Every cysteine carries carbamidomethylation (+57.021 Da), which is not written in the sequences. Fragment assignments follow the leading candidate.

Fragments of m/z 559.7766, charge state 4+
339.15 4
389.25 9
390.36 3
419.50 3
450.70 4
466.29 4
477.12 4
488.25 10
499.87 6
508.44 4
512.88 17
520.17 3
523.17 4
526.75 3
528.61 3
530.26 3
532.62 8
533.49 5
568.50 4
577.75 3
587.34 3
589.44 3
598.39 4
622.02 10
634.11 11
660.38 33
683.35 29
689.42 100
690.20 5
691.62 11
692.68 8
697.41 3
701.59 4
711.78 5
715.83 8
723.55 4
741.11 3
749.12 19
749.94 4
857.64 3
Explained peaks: [(389.25, "y3 +ITR"), (488.25, "y4 +V"), (587.34, "y5 +V"), (634.11, "y10^2"), (749.12, "y12^2 +ND"), (622.02, "y15^3 +RPL"), (660.38, "y16^3 +D"), (689.42, "y17^3 +S"), (530.26, "b5"), (512.88, "y8^2 or b13^3"), (691.62, "y11^2 or b12-NH3^2"), (390.36, "y3+i")]
Possible sequences:
  GNSDRPLNDN(+0.98)QWHNVVITR - 35%
  GNSDRPLN(+0.98)DNQWHNVVITR - 30%
  GNSDRPLNDNQ(+0.98)WHNVVITR - 20%
  GN(+0.98)SDRPLNDNQWHNVVITR - 5%
Observed mass: 2235.077 Da

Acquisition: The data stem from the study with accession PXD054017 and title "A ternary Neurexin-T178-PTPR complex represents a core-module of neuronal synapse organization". Organisms in this study: Mus musculus and Rattus norvegicus. Experimental condition: material: brain membrane fraction; treatment: affinity purification with anti-NXPH3; method: Orbitrap Elite, CID top10. Proteins were cut into peptides with trypsin. Frag. method: CID. Fragment tolerance: 0.5 m/z.